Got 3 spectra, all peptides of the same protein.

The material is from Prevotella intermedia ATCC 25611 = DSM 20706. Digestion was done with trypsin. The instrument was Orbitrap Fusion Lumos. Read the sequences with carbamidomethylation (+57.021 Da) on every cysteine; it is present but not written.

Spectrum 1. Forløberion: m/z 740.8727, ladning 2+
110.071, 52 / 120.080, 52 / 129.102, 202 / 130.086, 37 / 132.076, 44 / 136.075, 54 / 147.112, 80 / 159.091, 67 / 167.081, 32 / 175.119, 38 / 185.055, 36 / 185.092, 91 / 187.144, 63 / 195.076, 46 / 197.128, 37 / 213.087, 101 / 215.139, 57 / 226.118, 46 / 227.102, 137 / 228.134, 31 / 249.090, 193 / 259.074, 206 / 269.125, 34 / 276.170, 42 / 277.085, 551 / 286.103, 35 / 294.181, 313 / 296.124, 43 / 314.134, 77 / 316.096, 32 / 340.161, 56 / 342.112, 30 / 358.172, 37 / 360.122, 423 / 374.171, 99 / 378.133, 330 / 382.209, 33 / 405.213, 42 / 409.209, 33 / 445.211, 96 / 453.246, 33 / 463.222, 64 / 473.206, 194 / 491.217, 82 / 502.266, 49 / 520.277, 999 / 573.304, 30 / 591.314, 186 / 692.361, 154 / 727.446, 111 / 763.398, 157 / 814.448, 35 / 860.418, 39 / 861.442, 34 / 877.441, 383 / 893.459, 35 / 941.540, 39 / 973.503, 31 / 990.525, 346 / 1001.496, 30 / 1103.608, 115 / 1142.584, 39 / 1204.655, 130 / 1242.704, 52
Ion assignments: 147.112 -> y1 +K, 294.181 -> y2 +F, 520.277 -> y4 +PE, 591.314 -> y5 +A, 692.361 -> y6 +T, 763.398 -> y7 +A, 877.441 -> y8 +N, 990.525 -> y9 +I, 1103.608 -> y10 +I, 1204.655 -> y11 +T, 277.085 -> b2 +M[+15.9949]E, 378.133 -> b3 +T, 491.217 -> b4 +I, 129.102 -> y1-H2O, 130.086 -> y1-NH3, 276.170 -> y2-H2O, 405.213 -> y3-H2O, 502.266 -> y4-H2O, 573.304 -> y5-H2O, 860.418 -> y8-NH3, 973.503 -> y9-NH3, 213.087 -> b2-CH4SO, 259.074 -> b2-H2O, 314.134 -> b3-CH4SO, 360.122 -> b3-H2O, 473.206 -> b4-H2O, 249.090 -> a2, 463.222 -> a4, 187.144 -> internal TI-CO, 197.128 -> internal TI-H2O, 215.139 -> internal TI, 227.102 -> internal PE, 228.134 -> internal IN, 358.172 -> internal NATA, 374.171 -> internal PEF, 445.211 -> internal APEF, 120.080 -> imm. F
Candidate peptides:
* M[+15.9949]ETIINATAPEFK (prob. 0.99)

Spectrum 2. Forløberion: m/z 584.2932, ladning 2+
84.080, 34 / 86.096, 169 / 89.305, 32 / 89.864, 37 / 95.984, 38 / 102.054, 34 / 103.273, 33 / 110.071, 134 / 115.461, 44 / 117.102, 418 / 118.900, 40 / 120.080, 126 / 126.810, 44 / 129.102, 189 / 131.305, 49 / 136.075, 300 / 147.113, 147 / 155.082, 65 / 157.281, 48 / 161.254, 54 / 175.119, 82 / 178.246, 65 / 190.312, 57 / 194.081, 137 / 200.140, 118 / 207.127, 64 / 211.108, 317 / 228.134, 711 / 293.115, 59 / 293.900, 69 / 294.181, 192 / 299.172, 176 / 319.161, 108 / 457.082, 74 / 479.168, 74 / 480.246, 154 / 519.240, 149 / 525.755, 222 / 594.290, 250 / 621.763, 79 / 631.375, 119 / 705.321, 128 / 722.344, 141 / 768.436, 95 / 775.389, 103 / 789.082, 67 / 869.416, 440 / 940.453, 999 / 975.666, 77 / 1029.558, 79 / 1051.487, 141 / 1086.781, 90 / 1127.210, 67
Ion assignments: 147.113 -> y1 +K, 294.181 -> y2 +F, 480.246 -> y4 +GE, 594.290 -> y5 +N, 722.344 -> y6 +Q, 869.416 -> y7 +F, 940.453 -> y8 +A, 228.134 -> b2 +VQ, 299.172 -> b3 +A, 129.102 -> y1-H2O, 705.321 -> y6-NH3, 1051.487 -> y9-NH3, 525.755 -> y9-H2O 2+, 211.108 -> b2-NH3, 200.140 -> a2, 84.080 -> imm. K-NH3, 102.054 -> imm. E, 120.080 -> imm. F
Candidate peptides:
* VQAFQNGEFK (prob. 0.99)

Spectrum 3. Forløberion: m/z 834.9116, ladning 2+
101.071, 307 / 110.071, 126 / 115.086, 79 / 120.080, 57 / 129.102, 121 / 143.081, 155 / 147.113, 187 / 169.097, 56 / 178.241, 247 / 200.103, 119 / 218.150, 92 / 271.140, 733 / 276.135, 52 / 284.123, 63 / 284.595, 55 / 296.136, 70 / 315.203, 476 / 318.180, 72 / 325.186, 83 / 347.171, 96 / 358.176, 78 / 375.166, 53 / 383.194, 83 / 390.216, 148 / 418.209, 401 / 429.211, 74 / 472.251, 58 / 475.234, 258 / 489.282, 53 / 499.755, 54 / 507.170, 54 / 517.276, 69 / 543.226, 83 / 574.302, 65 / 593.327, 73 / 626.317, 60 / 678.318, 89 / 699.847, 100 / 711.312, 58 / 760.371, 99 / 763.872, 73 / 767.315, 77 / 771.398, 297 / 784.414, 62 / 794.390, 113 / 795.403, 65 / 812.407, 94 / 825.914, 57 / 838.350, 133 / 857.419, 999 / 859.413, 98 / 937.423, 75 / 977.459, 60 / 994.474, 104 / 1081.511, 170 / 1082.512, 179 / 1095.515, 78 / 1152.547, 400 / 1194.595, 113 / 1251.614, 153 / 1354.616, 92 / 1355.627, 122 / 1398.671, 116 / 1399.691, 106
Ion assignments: 147.113 -> y1 +K, 218.150 -> y2 +A, 315.203 -> y3 +P, 475.234 -> y4 +C, 574.302 -> y5 +V, 760.371 -> y7 +GE, 857.419 -> y8 +P, 429.211 -> y8 2+, 994.474 -> y9 +H, 1081.511 -> y10 +S, 1152.547 -> y11 +A, 1251.614 -> y12 +V, 626.317 -> y12 2+, 1398.671 -> y13 +F, 699.847 -> y13 2+, 763.872 -> y14 2+ +Q, 143.081 -> b2 +AA, 271.140 -> b3 +Q, 418.209 -> b4 +F, 517.276 -> b5 +V, 812.407 -> b8 +ASH, 1095.515 -> b11 +PGE, 1194.595 -> b12 +V, 1354.616 -> b13 +C, 129.102 -> y1-H2O, 977.459 -> y9-NH3, 794.390 -> b8-H2O, 115.086 -> a2, 390.216 -> a4, 489.282 -> a5, 784.414 -> a8, 825.914 -> precursor-H2O 2+, 169.097 -> internal PA, 200.103 -> internal AQ, 276.135 -> internal QF, 284.123 -> internal PGE, 296.136 -> internal ASH, 318.180 -> internal FVA, 347.171 -> internal AQF, 383.194 -> internal PGEV, 543.226 -> internal PGEVC, 101.071 -> imm. Q, 110.071 -> imm. H, 120.080 -> imm. F, 1082.512 -> y10 13C, 1355.627 -> b13 13C
Candidate peptides:
* AAQFVASHPGEVCPAK (prob. 0.99)

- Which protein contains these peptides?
  Alkyl hydroperoxide reductase C (ahpC, A0A0H5B3W0).

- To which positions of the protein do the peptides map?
  METIINATAPEFK (1-13), VQAFQNGEFK (14-23), AAQFVASHPGEVCPAK (155-170).

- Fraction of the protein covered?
  They cover 21% of the protein, 39 of its 188 residues.